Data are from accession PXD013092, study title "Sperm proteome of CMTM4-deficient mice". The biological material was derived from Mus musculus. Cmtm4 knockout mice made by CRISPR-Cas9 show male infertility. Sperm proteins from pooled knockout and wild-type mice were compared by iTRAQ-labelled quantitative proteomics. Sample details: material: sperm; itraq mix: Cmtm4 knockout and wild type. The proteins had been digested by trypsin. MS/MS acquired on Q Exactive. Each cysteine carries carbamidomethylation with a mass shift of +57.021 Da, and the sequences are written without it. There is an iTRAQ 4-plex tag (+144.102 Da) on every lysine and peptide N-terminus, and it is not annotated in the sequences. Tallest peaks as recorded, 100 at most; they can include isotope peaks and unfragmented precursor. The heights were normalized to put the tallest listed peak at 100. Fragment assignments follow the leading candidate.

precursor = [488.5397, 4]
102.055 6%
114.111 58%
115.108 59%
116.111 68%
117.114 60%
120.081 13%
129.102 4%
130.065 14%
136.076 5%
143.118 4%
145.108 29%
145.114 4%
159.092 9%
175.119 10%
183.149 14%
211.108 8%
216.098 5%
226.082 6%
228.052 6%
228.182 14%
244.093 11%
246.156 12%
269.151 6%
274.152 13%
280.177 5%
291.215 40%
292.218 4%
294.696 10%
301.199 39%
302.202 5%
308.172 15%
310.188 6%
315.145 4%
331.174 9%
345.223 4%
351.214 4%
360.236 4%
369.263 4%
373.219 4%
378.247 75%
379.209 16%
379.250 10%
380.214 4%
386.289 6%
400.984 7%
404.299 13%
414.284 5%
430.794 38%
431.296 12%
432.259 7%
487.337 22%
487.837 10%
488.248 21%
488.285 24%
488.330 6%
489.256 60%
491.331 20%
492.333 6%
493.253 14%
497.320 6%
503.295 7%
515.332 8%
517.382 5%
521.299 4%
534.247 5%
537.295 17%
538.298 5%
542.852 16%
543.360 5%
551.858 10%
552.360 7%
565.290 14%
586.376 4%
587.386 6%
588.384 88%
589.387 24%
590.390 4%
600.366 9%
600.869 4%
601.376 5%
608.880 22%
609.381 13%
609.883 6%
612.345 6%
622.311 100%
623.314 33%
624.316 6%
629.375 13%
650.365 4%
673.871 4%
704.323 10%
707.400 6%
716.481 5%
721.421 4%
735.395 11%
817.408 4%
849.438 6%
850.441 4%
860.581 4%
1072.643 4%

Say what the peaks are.
291.215 -> y(1) +K; 378.247 -> y(2) +S; 491.331 -> y(3) +I; 588.384 -> y(4) +P; 294.696 -> y(4)²⁺; 860.581 -> y(5) +K; 430.794 -> y(5)²⁺; 551.858 -> y(7)²⁺ +EL; 608.880 -> y(8)²⁺ +N; 308.172 -> b(1) +Y; 379.209 -> b(2) +A; 565.290 -> b(3) +W; 622.311 -> b(4) +G; 735.395 -> b(5) +L; 849.438 -> b(6) +N; 360.236 -> y(2)-H2O; 542.852 -> y(7)-H2O²⁺; 600.366 -> y(8)-NH3²⁺; 673.871 -> b(9)-NH3²⁺; 280.177 -> a(1); 351.214 -> a(2); 537.295 -> a(3); 707.400 -> a(5); 216.098 -> internal-NE-CO; 226.082 -> internal-NE-H2O; 244.093 -> internal-NE; 315.145 -> internal-AWG; 386.289 -> internal-LK; 497.320 -> internal-ELK-H2O; 515.332 -> internal-ELK; 629.375 -> internal-NELK; 102.055 -> immonium E; 136.076 -> immonium Y; 159.092 -> immonium W; 145.108 -> tag ion; 114.111 -> reporter; 115.108 -> reporter; 116.111 -> reporter; 117.114 -> reporter; 292.218 -> y(1) iso1; 379.250 -> y(2) iso1; 380.214 -> b(2) iso1; 431.296 -> y(5)²⁺ iso1; 492.333 -> y(3) iso1; 538.298 -> a(3) iso1; 552.360 -> y(7)²⁺ iso1; 589.387 -> y(4) iso1; 590.390 -> y(4) iso2; 600.869 -> y(8)-NH3²⁺ iso1; 601.376 -> y(8)-NH3²⁺ iso2; 609.381 -> y(8)²⁺ iso1; 609.883 -> y(8)²⁺ iso2; 623.314 -> b(4) iso1; 624.316 -> b(4) iso2; 850.441 -> b(6) iso1

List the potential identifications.
YAWGLNELKPISK
ID confidence: very strong, 99%
Other possibilities: none

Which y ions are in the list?
y1, y2, y3, y4, y5, y7 and y8.

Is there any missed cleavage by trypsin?
No site was missed.